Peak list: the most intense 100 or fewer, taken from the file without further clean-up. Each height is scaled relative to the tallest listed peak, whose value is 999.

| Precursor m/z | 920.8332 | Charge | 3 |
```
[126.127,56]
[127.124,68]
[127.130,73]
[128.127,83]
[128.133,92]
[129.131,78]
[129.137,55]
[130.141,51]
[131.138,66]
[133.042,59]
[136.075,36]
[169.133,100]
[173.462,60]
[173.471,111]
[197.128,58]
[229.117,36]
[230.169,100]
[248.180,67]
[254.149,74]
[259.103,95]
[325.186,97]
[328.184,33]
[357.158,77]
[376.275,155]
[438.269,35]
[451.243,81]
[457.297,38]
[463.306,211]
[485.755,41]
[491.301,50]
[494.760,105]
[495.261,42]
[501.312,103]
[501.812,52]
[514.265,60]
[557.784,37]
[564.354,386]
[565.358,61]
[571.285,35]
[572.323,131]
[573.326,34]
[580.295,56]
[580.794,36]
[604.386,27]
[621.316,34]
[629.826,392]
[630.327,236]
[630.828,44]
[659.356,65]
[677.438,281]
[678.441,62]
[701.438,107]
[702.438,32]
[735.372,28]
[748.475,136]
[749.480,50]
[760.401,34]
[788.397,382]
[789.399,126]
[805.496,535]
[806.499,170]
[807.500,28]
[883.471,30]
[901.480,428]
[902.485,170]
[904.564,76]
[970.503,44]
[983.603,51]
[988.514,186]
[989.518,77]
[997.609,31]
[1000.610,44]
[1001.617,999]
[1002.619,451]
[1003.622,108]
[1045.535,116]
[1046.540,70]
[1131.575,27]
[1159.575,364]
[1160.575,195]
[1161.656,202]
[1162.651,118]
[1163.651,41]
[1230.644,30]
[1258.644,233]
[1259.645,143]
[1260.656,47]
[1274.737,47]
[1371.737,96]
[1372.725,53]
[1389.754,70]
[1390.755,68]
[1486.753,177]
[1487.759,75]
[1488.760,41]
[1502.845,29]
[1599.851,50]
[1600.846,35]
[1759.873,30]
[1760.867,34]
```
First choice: [TMT6plex]-NLDSELSGNVIDLC[Carbamidomethyl]PVGALTSK[TMT6plex] (0.99)
Formula: C113[13C]8H204N28[15N]2O40S | Error: -0.1 ppm | Matched intensity: 84% | From protein: NADH-ubiquinone oxidoreductase 78 kDa subunit, mitochondrial (CTHT_0005960, G0RYA1) | Residues: 225-246 | Order not shown by the fragments: N1-L2
Peak labels:
126.13 → reporter ion
127.12 → reporter ion
127.13 → reporter ion
128.13 → reporter ion
128.13 → reporter ion
129.13 → reporter ion
129.14 → reporter ion
130.14 → reporter ion
131.14 → reporter ion
133.04 → immonium C(cam)
169.13 → internal PV-CO
197.13 → internal PV
229.12 → internal LD
230.17 → cleaved tag
254.15 → internal PVG
259.10 → internal SGN
325.19 → internal PVGA
328.18 → internal VID
357.16 → internal C[Carbamidomethyl]PV
376.28 → y1
438.27 → internal PVGAL
457.30 → b2
463.31 → y2
501.31 → y8²⁺
501.81 → y8²⁺ isotope
564.35 → y3
565.36 → y3 isotope
572.32 → b3
573.33 → b3 isotope
659.36 → b4
677.44 → y4
678.44 → y4 isotope
748.48 → y5
749.48 → y5 isotope
760.40 → a5
788.40 → b5
789.40 → b5 isotope
805.50 → y6
806.50 → y6 isotope
807.50 → y6 2nd isotope
883.47 → b6-H2O
901.48 → b6
902.49 → b6 isotope
904.56 → y7
970.50 → b7-H2O
983.60 → y8-H2O
988.51 → b7
989.52 → b7 isotope
1001.62 → y8
1002.62 → y8 isotope
1003.62 → y8 2nd isotope
1045.54 → b8
1046.54 → b8 isotope
1131.58 → a9
1159.58 → b9
1160.58 → b9 isotope
1161.66 → y9
1162.65 → y9 isotope
1163.65 → y9 2nd isotope
1230.64 → a10
1258.64 → b10
1259.65 → b10 isotope
1260.66 → b10 2nd isotope
1274.74 → y10
1371.74 → b11
1389.75 → y11
1390.76 → y11 isotope
1486.75 → b12
1487.76 → b12 isotope
1488.76 → b12 2nd isotope
1502.85 → y12
1599.85 → b13
1600.85 → b13 isotope
1759.87 → b14
1760.87 → b14 isotope

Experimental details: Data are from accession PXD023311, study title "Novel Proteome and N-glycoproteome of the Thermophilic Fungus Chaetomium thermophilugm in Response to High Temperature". Taxonomy: Thermochaetoides thermophila. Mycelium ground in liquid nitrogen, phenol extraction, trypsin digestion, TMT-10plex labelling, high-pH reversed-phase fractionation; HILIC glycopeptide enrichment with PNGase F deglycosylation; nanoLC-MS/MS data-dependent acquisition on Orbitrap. Sample conditions: strain: CGMCC 3.17990; material: mycelium; medium: CCM medium; time: 3 days growth; temperature: 30, 50 and 55 °C mixed in one TMT set; fraction: 5. Digestion of the proteins employed trypsin. Data were collected with HCD fragmentation on Q Exactive Plus.